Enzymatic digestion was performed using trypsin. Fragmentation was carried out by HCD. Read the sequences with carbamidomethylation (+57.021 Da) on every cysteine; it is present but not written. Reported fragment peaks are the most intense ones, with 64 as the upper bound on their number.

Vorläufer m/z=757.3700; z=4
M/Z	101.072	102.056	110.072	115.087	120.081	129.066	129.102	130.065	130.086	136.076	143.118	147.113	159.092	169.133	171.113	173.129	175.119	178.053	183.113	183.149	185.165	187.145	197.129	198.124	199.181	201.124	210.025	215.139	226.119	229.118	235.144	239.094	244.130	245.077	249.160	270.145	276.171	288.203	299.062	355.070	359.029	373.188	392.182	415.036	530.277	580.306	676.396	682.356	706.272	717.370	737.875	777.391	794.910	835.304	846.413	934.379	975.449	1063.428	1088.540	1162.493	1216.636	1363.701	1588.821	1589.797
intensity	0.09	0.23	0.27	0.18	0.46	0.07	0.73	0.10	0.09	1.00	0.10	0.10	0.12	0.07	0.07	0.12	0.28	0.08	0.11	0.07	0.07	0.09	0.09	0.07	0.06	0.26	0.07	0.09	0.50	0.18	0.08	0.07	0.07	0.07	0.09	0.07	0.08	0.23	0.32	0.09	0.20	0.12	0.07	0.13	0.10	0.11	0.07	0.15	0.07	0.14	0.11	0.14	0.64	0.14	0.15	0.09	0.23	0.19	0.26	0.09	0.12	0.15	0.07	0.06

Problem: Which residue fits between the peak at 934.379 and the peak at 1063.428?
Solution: gap=129.049; residue=glutamate (E); residue mass=129.043

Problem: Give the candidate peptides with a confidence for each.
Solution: DKM[+15.9949]AEDEVEVYIPQFKLEEHYELR
Assignment confidence: very high

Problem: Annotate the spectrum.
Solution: 101.072: imm Q, 102.056: imm E, 110.072: imm H, 120.081: imm F, 136.076: imm Y, 175.119: y1, 201.124: int EV-CO, 226.119: b2-H2O, 229.118: int EV, 244.130: b2, 245.077: int ED, 276.171: int FK, 288.203: y2, 373.188: int PQF, 392.182: int EVY, 530.277: y12+++, 580.306: y4, 682.356: y10++, 706.272: b6, 717.370: y5, 737.875: y11-NH3++, 794.910: y12++, 846.413: y6, 934.379: b8, 975.449: y7, 1063.428: b9, 1088.540: y8, 1162.493: b10, 1216.636: y9, 1363.701: y10, 1588.821: y12

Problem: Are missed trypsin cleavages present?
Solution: 2 missed: after K2 and K16.

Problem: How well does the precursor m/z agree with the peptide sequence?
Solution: Error +4.3 ppm vs. calculated m/z 757.3668.

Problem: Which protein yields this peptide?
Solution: Plasminogen activator inhibitor 2 (SERPINB2, P05120), residues 298 to 321.

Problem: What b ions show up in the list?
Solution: b2, b6, b8, b9 and b10.